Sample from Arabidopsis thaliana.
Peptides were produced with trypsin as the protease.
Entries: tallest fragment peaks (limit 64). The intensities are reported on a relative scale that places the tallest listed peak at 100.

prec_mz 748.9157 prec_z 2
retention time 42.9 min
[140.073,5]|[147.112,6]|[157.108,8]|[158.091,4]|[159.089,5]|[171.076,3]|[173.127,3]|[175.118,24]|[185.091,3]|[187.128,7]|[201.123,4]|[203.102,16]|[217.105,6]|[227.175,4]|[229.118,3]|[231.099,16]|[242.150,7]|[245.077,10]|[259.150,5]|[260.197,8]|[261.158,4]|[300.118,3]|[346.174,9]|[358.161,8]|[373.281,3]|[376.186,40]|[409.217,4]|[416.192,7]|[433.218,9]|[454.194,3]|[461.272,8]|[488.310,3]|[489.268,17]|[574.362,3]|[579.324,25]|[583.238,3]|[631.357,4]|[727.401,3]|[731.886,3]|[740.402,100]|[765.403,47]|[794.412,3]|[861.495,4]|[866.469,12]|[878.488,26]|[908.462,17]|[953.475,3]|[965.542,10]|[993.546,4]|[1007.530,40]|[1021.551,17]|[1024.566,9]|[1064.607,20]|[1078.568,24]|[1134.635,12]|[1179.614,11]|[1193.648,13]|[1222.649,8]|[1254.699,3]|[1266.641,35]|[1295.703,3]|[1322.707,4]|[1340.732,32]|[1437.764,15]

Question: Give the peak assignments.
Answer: {"740.402": "precursor-NH3 2+", "376.186": "int. FEV", "1340.732": "y11", "175.118": "y1", "1064.607": "y9", "1021.551": "b8", "908.462": "b7", "1193.648": "y10", "1134.635": "b9", "866.469": "y7", "965.542": "y8", "346.174": "y3-NH3", "433.218": "b3", "157.108": "y1-H2O", "416.192": "b3-NH3", "993.546": "a8", "158.091": "y1-NH3", "1322.707": "b11", "631.357": "b5", "794.412": "b6"}

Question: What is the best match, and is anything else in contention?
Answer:
#1 RFEVVYNLLSTR: 0.99

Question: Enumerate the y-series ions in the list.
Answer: y1, y7, y8, y9, y10 and y11.